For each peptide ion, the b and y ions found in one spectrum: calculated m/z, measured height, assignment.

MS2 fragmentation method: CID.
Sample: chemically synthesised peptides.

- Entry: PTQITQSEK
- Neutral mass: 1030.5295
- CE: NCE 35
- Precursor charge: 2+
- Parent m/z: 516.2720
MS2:
147.113 -- 10 y1
199.108 -- 190 b2
276.155 -- 30 y2
296.650 -- 20 y5++
327.166 -- 250 b3
363.187 -- 150 y3
417.222 -- 60 y7++
440.250 -- 220 b4
467.746 -- 150 y8++
491.246 -- 160 y4
541.298 -- 50 b5
592.294 -- 679 y5
669.357 -- 80 b6
705.378 -- 639 y6
756.389 -- 50 b7
833.436 -- 999 y7
885.431 -- 140 b8
934.484 -- 350 y8

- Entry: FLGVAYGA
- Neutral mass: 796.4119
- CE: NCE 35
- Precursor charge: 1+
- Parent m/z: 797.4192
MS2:
261.160 -- 40 b2
310.140 -- 40 y3
318.181 -- 80 b3
381.177 -- 90 y4
417.250 -- 90 b4
480.245 -- 30 y5
488.287 -- 480 b5
537.267 -- 170 y6
650.351 -- 40 y7
651.350 -- 999 b6
708.372 -- 350 b7

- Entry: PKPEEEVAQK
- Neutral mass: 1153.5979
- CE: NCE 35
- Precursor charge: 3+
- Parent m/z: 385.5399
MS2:
147.113 -- 185 y1
223.142 -- 99 y4++
226.155 -- 234 b2
226.629 -- 136 b4++
275.171 -- 86 y2
287.663 -- 25 y5++
291.150 -- 123 b5++
323.208 -- 25 b3
346.208 -- 999 y3
352.185 -- 49 y6++
355.671 -- 432 b6++
405.206 -- 160 b7++
416.706 -- 62 y7++
440.724 -- 111 b8++
445.277 -- 814 y4
452.250 -- 148 b4
465.232 -- 456 y8++
504.753 -- 160 b9++
529.280 -- 382 y9++
574.320 -- 296 y5
581.293 -- 99 b5
703.362 -- 74 y6
710.336 -- 160 b6
809.404 -- 49 b7
880.441 -- 74 b8

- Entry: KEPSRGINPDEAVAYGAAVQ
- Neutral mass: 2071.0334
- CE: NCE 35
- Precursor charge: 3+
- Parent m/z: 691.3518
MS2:
299.669 -- 19 b5++
647.823 -- 38 b12++
679.341 -- 96 y7
732.876 -- 154 b14++
814.407 -- 154 b15++
815.913 -- 58 y16++
842.918 -- 19 b16++
878.437 -- 269 b17++
882.479 -- 38 b8
913.955 -- 999 b18++
963.489 -- 903 b19++
978.489 -- 173 y10
979.532 -- 58 b9

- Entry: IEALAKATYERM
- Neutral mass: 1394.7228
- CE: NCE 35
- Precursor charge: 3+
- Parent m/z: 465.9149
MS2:
243.134 -- 180 b2
314.171 -- 30 b3
385.679 -- 10 y6++
399.740 -- 10 b8++
435.202 -- 10 y3
485.245 -- 80 y8++
541.787 -- 80 y9++
577.305 -- 999 y10++
598.265 -- 20 y4
641.827 -- 180 y11++
770.350 -- 20 y6

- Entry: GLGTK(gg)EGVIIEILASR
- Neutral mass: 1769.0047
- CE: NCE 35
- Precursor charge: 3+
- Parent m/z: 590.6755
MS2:
171.113 -- 10 b2
175.119 -- 50 y1
228.134 -- 40 b3
262.151 -- 380 y2
280.182 -- 20 y5++
286.164 -- 10 b5++
329.182 -- 60 b4
333.188 -- 969 y3
344.703 -- 50 y6++
350.685 -- 10 b6++
379.196 -- 30 b7++
401.245 -- 140 y7++
428.730 -- 120 b8++
446.272 -- 679 y4
457.787 -- 190 y8++
485.272 -- 260 b9++
507.321 -- 30 y9++
535.832 -- 60 y10++
541.814 -- 420 b10++
559.356 -- 659 y5
571.320 -- 400 b5
600.353 -- 20 y11++
606.335 -- 400 b11++
662.877 -- 649 b12++
688.399 -- 549 y6
700.362 -- 70 b6
719.419 -- 859 b13++
721.422 -- 80 y12++
754.938 -- 999 b14++
757.384 -- 50 b7
771.946 -- 100 y13++
798.454 -- 340 b15++
800.457 -- 160 y14++
801.483 -- 330 y7
856.452 -- 190 b8
856.999 -- 60 y15++
914.567 -- 30 y8
969.536 -- 230 b9
1082.620 -- 80 b10
1211.663 -- 20 b11

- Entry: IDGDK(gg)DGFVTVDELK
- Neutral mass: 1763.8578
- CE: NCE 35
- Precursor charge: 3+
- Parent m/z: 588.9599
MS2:
229.118 -- 70 b2
260.197 -- 60 y2
286.140 -- 10 b3
352.695 -- 100 y6++
379.669 -- 10 b6++
389.239 -- 20 y3
401.167 -- 40 b4
402.229 -- 210 y7++
408.180 -- 10 b7++
475.763 -- 50 y8++
481.714 -- 180 b8++
504.266 -- 230 y4
531.249 -- 370 b9++
561.787 -- 40 y10++
581.772 -- 30 b10++
603.335 -- 320 y5
631.307 -- 60 b11++
643.305 -- 40 b5
682.856 -- 40 y11++
688.820 -- 30 b12++
704.383 -- 999 y6
740.370 -- 20 y12++
753.341 -- 50 b13++
758.332 -- 40 b6
768.881 -- 460 y13++
803.451 -- 300 y7
809.883 -- 20 b14++
815.353 -- 40 b7
826.394 -- 200 y14++
950.519 -- 10 y8
962.421 -- 190 b8
1007.541 -- 10 y9
1061.490 -- 50 b9

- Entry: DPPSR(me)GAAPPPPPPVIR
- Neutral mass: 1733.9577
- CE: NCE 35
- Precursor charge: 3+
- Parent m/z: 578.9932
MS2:
213.087 -- 10 b2
383.696 -- 40 b8++
388.245 -- 70 y7++
432.222 -- 260 b9++
436.771 -- 110 y8++
480.749 -- 220 b10++
485.298 -- 999 y9++
520.816 -- 50 y10++
529.275 -- 130 b11++
567.289 -- 100 b5
678.430 -- 80 y6
695.347 -- 30 b7
761.946 -- 60 y15++
766.384 -- 519 b8
775.482 -- 160 y7
863.437 -- 40 b9
872.535 -- 90 y8
960.490 -- 10 b10
969.588 -- 10 y9

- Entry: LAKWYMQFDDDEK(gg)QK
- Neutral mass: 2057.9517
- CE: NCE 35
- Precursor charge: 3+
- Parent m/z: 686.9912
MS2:
250.155 -- 10 b4++
259.158 -- 20 y3++
275.171 -- 30 y2
313.223 -- 70 b3
323.680 -- 30 y4++
381.193 -- 60 y5++
397.207 -- 50 b6++
438.707 -- 160 y6++
461.236 -- 210 b7++
496.220 -- 100 y7++
499.303 -- 190 b4
517.309 -- 220 y3
534.770 -- 90 b8++
569.754 -- 390 y8++
592.284 -- 260 b9++
633.784 -- 999 y9++
646.352 -- 290 y4
649.797 -- 869 b10++
662.366 -- 330 b5
699.304 -- 160 y10++
707.311 -- 40 b11++
761.379 -- 240 y5
771.832 -- 100 b12++
780.835 -- 240 y11++
793.407 -- 280 b6
873.875 -- 549 y12++
876.406 -- 350 y6
892.901 -- 140 b13++
921.465 -- 310 b7
937.923 -- 320 y13++
956.930 -- 220 b14++
973.441 -- 390 y14++
991.433 -- 500 y7
1068.534 -- 60 b8
1138.501 -- 290 y8
1183.560 -- 60 b9
1266.560 -- 20 y9
1298.587 -- 10 b10
1397.600 -- 20 y10
1413.614 -- 30 b11

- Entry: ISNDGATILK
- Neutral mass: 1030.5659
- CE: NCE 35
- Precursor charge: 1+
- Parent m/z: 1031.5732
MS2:
373.281 -- 60 y3
430.193 -- 60 b4
474.329 -- 190 y4
487.215 -- 20 b5
545.366 -- 40 y5
558.252 -- 50 b6
602.387 -- 999 y6
659.299 -- 110 b7
717.414 -- 100 y7
772.384 -- 200 b8
831.457 -- 180 y8
885.468 -- 110 b9
918.489 -- 110 y9

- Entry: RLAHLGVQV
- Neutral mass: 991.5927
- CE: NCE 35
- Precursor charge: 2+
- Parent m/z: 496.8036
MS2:
246.145 -- 70 y2
270.192 -- 10 b2
296.190 -- 20 b5++
324.701 -- 120 b6++
341.230 -- 30 b3
374.235 -- 180 b7++
402.235 -- 10 y4
438.264 -- 999 b8++
478.288 -- 140 b4
515.319 -- 50 y5
591.373 -- 160 b5
648.394 -- 60 b6
652.378 -- 20 y6
747.462 -- 290 b7

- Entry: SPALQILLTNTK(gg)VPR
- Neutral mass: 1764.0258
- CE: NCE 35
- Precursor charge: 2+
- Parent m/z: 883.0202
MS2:
256.129 -- 30 b3
272.172 -- 290 y2
369.213 -- 90 b4
371.240 -- 260 y3
465.262 -- 10 y7++
497.272 -- 160 b5
521.804 -- 40 y8++
578.346 -- 20 y9++
610.356 -- 310 b6
613.378 -- 320 y4
634.888 -- 70 y10++
697.904 -- 30 b12++
698.917 -- 50 y11++
714.426 -- 350 y5
723.440 -- 350 b7
747.438 -- 310 b13++
755.459 -- 110 y12++
790.978 -- 50 y13++
795.964 -- 30 b14++
828.469 -- 639 y6
836.524 -- 420 b8
839.504 -- 60 y14++
929.516 -- 999 y7
937.572 -- 120 b9
1042.600 -- 809 y8
1051.615 -- 70 b10
1152.662 -- 80 b11
1155.684 -- 659 y9
1268.769 -- 300 y10
1394.800 -- 180 b12
1396.827 -- 190 y11
1493.869 -- 509 b13
1509.911 -- 10 y12
1590.921 -- 150 b14